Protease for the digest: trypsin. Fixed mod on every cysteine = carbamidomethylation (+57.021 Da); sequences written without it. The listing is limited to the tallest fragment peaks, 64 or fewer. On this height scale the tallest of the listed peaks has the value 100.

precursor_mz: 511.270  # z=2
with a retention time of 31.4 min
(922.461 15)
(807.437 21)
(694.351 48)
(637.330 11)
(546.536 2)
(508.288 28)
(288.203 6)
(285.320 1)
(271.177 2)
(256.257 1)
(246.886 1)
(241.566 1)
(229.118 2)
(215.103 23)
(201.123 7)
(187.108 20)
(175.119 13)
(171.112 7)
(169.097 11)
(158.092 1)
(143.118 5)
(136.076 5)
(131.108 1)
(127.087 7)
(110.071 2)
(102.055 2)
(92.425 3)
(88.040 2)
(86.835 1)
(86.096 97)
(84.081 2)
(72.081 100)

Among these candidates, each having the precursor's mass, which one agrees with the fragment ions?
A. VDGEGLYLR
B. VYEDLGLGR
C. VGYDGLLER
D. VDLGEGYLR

VDLGEGYLR (D).

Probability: 99%
Assigned peaks:
ion	m/z
imm V	72.08
imm L/I	86.10
imm D	88.04
imm E	102.06
imm Y	136.08
LG-CO internal	143.12
y1-NH3	158.09
LG internal	171.11
y1	175.12
a2	187.11
DL-CO internal	201.12
b2	215.10
DL internal	229.12
y2-NH3	271.18
y2	288.20
y4	508.29
y5	637.33
y6	694.35
y7	807.44
y8	922.46